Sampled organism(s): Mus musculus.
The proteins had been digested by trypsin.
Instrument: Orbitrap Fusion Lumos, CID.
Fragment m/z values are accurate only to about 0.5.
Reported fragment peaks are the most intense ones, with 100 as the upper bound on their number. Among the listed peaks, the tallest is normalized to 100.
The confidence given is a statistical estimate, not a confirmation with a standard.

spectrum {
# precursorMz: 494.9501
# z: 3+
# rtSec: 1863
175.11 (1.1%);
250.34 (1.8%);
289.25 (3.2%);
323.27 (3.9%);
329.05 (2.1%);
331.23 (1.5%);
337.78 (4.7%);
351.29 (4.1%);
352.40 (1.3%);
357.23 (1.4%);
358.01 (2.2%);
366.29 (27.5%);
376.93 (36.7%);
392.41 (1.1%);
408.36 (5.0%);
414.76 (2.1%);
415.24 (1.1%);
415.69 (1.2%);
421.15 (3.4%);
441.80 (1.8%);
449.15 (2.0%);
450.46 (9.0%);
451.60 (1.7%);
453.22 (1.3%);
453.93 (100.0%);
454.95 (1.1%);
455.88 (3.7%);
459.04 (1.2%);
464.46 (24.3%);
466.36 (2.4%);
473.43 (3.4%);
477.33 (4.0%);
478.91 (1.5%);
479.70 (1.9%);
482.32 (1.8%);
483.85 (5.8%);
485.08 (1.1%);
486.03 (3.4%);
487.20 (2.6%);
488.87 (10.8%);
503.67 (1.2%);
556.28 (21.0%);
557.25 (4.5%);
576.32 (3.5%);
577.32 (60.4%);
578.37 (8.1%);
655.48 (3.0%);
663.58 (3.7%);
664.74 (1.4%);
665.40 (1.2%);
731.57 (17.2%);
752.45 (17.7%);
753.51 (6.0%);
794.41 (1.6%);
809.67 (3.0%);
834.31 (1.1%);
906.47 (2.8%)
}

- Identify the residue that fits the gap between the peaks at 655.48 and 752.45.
  The gap is 96.97, which matches proline (P), residue mass 97.05.

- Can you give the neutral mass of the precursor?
  1481.828 Da. Working: subtract the proton mass 1.00728 from the m/z, then multiply by 3.

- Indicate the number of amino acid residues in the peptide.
  13 residues long.

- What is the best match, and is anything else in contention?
  1. [+304.2071]-SGQPGPVGPAGVR: near certain, 99%

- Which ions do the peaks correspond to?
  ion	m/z
b5^2	366.29
y8^2	376.93
b6^2	414.76
a2	421.15
b2	449.15
y10^2	453.93
b7^2	464.46
b8-H2O^2	483.85
prec-H2O^3	488.87
y6	556.28
y6 isotope	557.25
b3	577.32
b3 isotope	578.37
y7	655.48
b5	731.57
y8	752.45
y8 isotope	753.51
y10	906.47

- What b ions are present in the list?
  b2, b3, b5, b6 and b7.

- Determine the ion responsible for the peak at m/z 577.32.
  The signal at m/z 577.32 corresponds to b3, namely the first 3 residues (SGQ), charge 1+.

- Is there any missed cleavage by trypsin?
  Missed sites: 0.